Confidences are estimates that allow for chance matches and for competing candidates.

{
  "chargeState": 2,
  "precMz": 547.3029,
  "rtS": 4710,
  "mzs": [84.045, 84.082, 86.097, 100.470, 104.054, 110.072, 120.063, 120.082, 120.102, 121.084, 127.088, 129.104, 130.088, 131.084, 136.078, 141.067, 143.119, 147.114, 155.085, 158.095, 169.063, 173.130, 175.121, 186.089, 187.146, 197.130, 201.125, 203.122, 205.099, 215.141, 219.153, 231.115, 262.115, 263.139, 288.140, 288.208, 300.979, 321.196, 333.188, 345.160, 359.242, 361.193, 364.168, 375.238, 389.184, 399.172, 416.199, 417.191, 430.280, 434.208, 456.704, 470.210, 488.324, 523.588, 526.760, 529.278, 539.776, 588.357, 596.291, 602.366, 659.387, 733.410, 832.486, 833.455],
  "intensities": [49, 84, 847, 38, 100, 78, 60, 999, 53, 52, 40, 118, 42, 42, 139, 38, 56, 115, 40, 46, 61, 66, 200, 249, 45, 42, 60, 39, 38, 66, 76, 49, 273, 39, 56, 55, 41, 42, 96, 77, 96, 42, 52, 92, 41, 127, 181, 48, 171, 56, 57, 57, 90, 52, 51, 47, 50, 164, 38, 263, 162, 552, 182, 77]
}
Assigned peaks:
imm F: 120.082
imm L/I: 86.097
y6: 733.410
b3: 262.115
y5: 602.366
y1: 175.121
y7: 832.486
imm M: 104.054
y3: 375.238
y4: 488.324
int VMN: 345.160
int LS-CO: 173.130
int LS: 201.125
imm F isotope: 121.084
y1-NH3: 158.095
b4: 361.193
int GF: 205.099
Match: GGFVMNILSR
Match confidence: confident
Modifications: none
Formula: C48H80N14O13S
Monoisotopic mass: 1092.5750 Da
Error: +14.8 ppm
Matched intensity: 53%
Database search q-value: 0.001
Termini: one end was not made by the enzyme

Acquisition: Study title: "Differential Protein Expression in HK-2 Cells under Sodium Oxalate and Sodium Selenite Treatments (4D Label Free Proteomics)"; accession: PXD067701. This sample is of Homo sapiens origin. The sample: strain: HK-2; material: cells; treatment: sodium oxalate. Cleaved with trypsin. Acquisition: HCD on Q Exactive.